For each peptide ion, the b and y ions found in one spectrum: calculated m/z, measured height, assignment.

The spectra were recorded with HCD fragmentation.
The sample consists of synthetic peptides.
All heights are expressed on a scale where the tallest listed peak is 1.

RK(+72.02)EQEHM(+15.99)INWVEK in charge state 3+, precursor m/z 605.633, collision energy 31
147.11:1.00 (y1)
243.64:0.01 (b3 2+)
276.16:0.42 (y2)
281.16:0.01 (y4 2+)
307.67:0.01 (b4 2+)
338.18:0.02 (y5 2+)
357.22:0.05 (b2)
372.19:0.04 (b5 2+)
375.22:0.09 (y3)
394.72:0.02 (y6 2+)
440.72:0.45 (b6 2+)
468.24:0.05 (y7 2+)
486.27:0.10 (b3)
514.23:0.34 (b7 2+)
536.77:0.06 (y8 2+)
561.30:0.14 (y4)
570.78:0.11 (b8 2+)
601.29:0.02 (y9 2+)
614.33:0.11 (b4)
627.80:0.52 (b9 2+)
665.32:0.04 (y10 2+)
675.35:0.17 (y5)
720.84:0.29 (b10 2+)
743.37:0.39 (b5)
770.37:0.09 (b11 2+)
788.43:0.12 (y6)
829.90:0.01 (y12 2+)
834.89:0.10 (b12 2+)
880.43:0.07 (b6)
935.47:0.06 (y7)
1027.46:0.01 (b7)
1072.52:0.01 (y8)
1140.55:0.01 (b8)
1254.59:0.02 (b9)
1440.67:0.01 (b10)

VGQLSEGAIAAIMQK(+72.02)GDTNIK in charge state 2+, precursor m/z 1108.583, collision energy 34
147.11:0.21 (y1)
157.10:0.17 (b2)
260.20:0.20 (y2)
285.16:1.00 (b3)
374.24:0.16 (y3)
398.24:0.19 (b4)
475.29:0.47 (y4)
590.31:0.23 (y5)
647.34:0.63 (y6)
742.37:0.16 (b8)
847.45:0.42 (y7)
1106.55:0.73 (y9)
1219.64:0.35 (y10)
1290.67:0.64 (y11)
1361.71:0.67 (y12)
1474.79:0.32 (y13)
1731.89:0.17 (y16)
1818.93:0.19 (y17)

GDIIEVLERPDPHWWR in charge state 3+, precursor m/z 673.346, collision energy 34
175.12:0.30 (y1)
286.14:0.31 (b3)
342.67:0.07 (y4 2+)
391.20:0.14 (y5 2+)
547.28:0.14 (y3)
639.81:0.06 (y9 2+)
696.35:0.07 (y10 2+)
745.89:0.31 (y11 2+)
781.39:1.00 (y5)
810.41:0.54 (y12 2+)
866.95:0.27 (y13 2+)
993.47:0.06 (y7)
1237.64:0.15 (b11)

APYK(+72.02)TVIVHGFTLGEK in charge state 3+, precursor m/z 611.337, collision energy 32
147.11:0.71 (y1)
169.10:0.29 (b2)
332.16:0.11 (b3)
333.18:0.21 (y3)
347.69:0.08 (y6 2+)
444.73:0.86 (y8 2+)
494.27:0.17 (y9 2+)
532.28:0.18 (b4)
541.31:0.02 (b9 2+)
550.81:0.08 (y10 2+)
600.34:0.07 (y11 2+)
633.32:0.01 (b5)
643.35:0.26 (b11 2+)
650.87:0.20 (y12 2+)
693.87:0.01 (b12 2+)
694.38:0.09 (y6)
732.39:0.24 (b6)
750.92:0.10 (y13 2+)
751.40:1.00 (y7)
778.93:0.12 (b14 2+)
832.46:0.29 (y14 2+)
880.98:0.10 (y15 2+)
888.46:0.43 (y8)
944.55:0.08 (b8)
987.53:0.23 (y9)
1100.61:0.10 (y10)
1199.68:0.03 (y11)
1300.73:0.05 (y12)

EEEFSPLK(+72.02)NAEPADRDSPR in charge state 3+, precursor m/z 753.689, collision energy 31
175.12:0.06 (y1)
259.09:0.20 (b2)
272.17:0.04 (y2)
359.20:0.20 (y3)
388.14:0.11 (b3)
457.23:0.15 (y8 2+)
521.75:0.02 (y9 2+)
535.20:0.01 (b4)
557.27:0.07 (y10 2+)
573.77:0.01 (b9 2+)
614.29:0.22 (y11 2+)
622.24:0.03 (b5)
630.33:0.10 (y5)
714.35:0.14 (y12 2+)
745.36:0.06 (y6)
770.89:0.11 (y13 2+)
819.42:1.00 (y14 2+)
862.93:0.39 (y15 2+)
913.45:0.01 (y8)
936.47:0.25 (y16 2+)
1000.99:0.20 (y17 2+)
1065.51:0.01 (y18 2+)

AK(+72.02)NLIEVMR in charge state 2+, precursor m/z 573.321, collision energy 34
175.12:0.13 (y1)
272.16:0.30 (b2)
306.16:0.06 (y2)
386.20:0.20 (b3)
405.23:0.10 (y3)
499.29:0.07 (b4)
534.27:0.25 (y4)
537.80:0.01 (y8 2+)
647.35:0.35 (y5)
760.44:0.28 (y6)
874.48:1.00 (y7)
1074.60:0.01 (y8)

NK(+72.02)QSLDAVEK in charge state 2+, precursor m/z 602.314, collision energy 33
147.11:0.36 (y1)
276.16:0.40 (y2)
315.17:1.00 (b2)
375.22:0.22 (y3)
443.22:0.17 (b3)
446.26:0.41 (y4)
530.26:0.03 (b4)
545.29:0.11 (y9 2+)
561.29:0.30 (y5)
674.37:0.20 (y6)
758.37:0.04 (b6)
761.40:0.88 (y7)
829.41:0.02 (b7)
889.46:0.71 (y8)
1089.58:0.03 (y9)

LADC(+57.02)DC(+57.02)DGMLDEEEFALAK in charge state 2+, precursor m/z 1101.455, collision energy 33
147.11:0.70 (y1)
185.13:0.64 (b2)
218.15:1.00 (y2)
300.16:0.52 (b3)
331.23:0.78 (y3)
402.27:0.97 (y4)
460.19:0.14 (b4)
549.34:0.57 (y5)
575.21:0.21 (b5)
678.38:0.37 (y6)
807.42:0.18 (y7)
936.47:0.41 (y8)
1038.33:0.19 (b9)
1051.49:0.75 (y9)
1164.58:0.65 (y10)
1352.64:0.59 (y12)
1467.67:0.19 (y13)

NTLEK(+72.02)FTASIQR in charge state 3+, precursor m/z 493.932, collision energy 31
175.12:0.31 (y1)
208.63:0.03 (y3 2+)
216.10:0.28 (b2)
252.15:0.03 (y4 2+)
287.67:0.02 (y5 2+)
303.18:0.27 (y2)
329.18:0.11 (b3)
329.67:0.02 (b5 2+)
416.26:0.24 (y3)
453.73:0.01 (b7 2+)
458.22:0.16 (b4)
489.25:0.01 (b8 2+)
503.29:1.00 (y4)
511.79:0.02 (y8 2+)
574.33:0.82 (y5)
589.31:0.10 (b10 2+)
658.34:0.14 (b5)
675.38:0.49 (y6)
683.37:0.01 (y11 2+)
805.41:0.06 (b6)
822.45:0.12 (y7)
906.46:0.01 (b7)
1022.56:0.03 (y8)
1064.53:0.01 (b9)
1151.61:0.01 (y9)

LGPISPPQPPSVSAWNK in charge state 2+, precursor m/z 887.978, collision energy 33
147.11:0.06 (y1)
171.11:0.02 (b2)
261.16:0.10 (y2)
268.17:0.16 (b3)
381.25:0.02 (b4)
444.73:0.01 (y8 2+)
447.24:0.06 (y3)
468.28:0.07 (b5)
493.26:0.04 (y9 2+)
518.27:0.04 (y4)
565.33:0.02 (b6)
605.30:0.11 (y5)
605.81:0.05 (y11 2+)
654.34:0.74 (y12 2+)
697.86:0.02 (y13 2+)
704.37:0.03 (y6)
790.45:0.05 (b8)
791.40:0.04 (y7)
802.93:0.02 (y15 2+)
831.44:0.01 (y16 2+)
887.50:0.02 (b9)
888.46:0.11 (y8)
985.51:1.00 (y9)
1113.57:0.05 (y10)
1210.62:0.26 (y11)
1307.67:0.91 (y12)
1328.72:0.02 (b14)
1394.71:0.20 (y13)
1507.79:0.02 (y14)